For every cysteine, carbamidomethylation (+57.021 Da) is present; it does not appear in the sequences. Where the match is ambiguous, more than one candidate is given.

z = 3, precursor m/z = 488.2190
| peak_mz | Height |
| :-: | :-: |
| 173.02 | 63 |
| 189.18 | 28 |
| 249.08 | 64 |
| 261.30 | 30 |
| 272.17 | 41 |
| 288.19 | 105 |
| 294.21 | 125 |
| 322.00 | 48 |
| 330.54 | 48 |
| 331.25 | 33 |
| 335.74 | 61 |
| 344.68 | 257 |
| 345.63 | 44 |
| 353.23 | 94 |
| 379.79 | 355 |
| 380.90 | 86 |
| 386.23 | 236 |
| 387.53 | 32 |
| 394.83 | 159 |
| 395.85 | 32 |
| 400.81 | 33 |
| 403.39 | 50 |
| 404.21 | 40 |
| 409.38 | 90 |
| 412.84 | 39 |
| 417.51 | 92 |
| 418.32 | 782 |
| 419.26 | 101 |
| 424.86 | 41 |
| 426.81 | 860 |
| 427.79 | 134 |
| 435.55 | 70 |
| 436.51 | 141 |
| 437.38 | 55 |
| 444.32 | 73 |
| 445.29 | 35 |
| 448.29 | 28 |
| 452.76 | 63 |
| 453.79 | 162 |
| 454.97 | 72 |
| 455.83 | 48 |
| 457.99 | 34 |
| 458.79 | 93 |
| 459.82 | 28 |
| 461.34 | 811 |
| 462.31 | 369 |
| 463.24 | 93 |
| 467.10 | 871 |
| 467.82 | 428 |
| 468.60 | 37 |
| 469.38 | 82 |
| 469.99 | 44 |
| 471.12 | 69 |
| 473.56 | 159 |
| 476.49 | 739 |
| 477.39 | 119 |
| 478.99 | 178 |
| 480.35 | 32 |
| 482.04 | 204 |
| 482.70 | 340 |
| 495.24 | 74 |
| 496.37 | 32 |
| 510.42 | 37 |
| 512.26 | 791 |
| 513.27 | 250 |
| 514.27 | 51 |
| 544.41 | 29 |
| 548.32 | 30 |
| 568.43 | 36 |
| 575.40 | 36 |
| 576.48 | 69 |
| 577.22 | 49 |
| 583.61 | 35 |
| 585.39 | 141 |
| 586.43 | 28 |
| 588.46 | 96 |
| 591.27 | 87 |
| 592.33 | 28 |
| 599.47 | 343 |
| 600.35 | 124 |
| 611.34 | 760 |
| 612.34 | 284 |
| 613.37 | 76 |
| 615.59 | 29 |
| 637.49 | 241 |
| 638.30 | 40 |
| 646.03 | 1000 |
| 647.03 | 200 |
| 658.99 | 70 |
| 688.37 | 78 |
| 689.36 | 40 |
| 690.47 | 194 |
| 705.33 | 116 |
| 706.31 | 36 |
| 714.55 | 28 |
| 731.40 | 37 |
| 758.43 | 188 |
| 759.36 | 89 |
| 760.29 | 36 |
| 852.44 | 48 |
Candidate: GDDRFNM(+15.99)VW(+31.99)FK (fairly high)
Mods: oxidation on M7 and dioxidation on W9
Calculated monoisotopic mass: 1461.6347 Da
Bond coverage: 9 of 10
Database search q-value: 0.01
Peak assignments:
173.02 b2
288.19 b3
294.21 y2
353.23 b6++
379.79 y5++
426.81 b7++
444.32 b4
469.38 y10+++
476.49 b8++
512.26 y3
513.27 y3 isotope
585.39 b9++
588.46 y8++
591.27 b5
592.33 b5 isotope
611.34 y4
612.34 y4 isotope
646.03 y9++
705.33 b6
706.31 b6 isotope
758.43 y5
759.36 y5 isotope
852.44 b7

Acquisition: The sample was sourced from Chlamydomonas reinhardtii. The proteins had been digested by trypsin. Fragment m/z values are accurate only to about 0.5.